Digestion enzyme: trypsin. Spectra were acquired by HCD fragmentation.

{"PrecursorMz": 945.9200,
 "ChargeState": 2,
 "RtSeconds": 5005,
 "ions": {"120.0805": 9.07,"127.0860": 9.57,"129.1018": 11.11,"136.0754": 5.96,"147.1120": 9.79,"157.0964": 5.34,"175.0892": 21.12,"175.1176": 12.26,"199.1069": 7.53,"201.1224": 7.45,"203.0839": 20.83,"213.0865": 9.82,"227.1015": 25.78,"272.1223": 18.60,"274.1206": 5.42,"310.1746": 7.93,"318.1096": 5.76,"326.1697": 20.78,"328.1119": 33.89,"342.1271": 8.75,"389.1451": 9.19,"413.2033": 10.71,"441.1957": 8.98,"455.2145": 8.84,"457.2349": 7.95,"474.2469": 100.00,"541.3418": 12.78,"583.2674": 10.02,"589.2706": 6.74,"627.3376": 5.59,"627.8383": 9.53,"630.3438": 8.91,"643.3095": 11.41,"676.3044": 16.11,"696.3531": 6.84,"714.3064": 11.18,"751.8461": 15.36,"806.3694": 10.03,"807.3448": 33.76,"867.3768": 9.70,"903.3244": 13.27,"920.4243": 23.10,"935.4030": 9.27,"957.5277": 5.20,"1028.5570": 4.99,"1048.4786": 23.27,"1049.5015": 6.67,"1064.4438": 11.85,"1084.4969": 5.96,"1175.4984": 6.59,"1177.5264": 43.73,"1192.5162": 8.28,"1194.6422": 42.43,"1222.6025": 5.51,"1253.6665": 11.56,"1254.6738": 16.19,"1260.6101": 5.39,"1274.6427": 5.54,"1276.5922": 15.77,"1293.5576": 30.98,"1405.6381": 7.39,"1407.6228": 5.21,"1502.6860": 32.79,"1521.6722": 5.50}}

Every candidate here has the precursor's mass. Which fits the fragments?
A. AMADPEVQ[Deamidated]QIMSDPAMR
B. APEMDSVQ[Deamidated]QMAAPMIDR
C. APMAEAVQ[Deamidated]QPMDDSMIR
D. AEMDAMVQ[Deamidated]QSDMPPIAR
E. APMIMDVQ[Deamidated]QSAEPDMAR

Option A. b and y ions with a match: 17 for A, 2 for B, 2 for C, 1 for D and 2 for E.

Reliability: 0.98
Fragment annotation:
175.1176,y1
474.2469,y4
589.2706,y5
676.3044,y6
807.3448,y7
920.4243,y8
1048.4786,y9
1177.5264,y10
1276.5922,y11
1405.6381,y12
1502.6860,y13
751.8461,y13^2
203.0839,b2
274.1206,b3
389.1451,b4
714.3064,b7
1084.4969,b10
175.0892,a2
199.1069,internal PE-CO
213.0865,internal DP
227.1015,internal PE
318.1096,internal MAD
326.1697,internal PEV
342.1271,internal DPE
441.1957,internal DPEV
583.2674,internal PEVQ[Deamidated]Q
696.3531,internal PEVQ[Deamidated]QI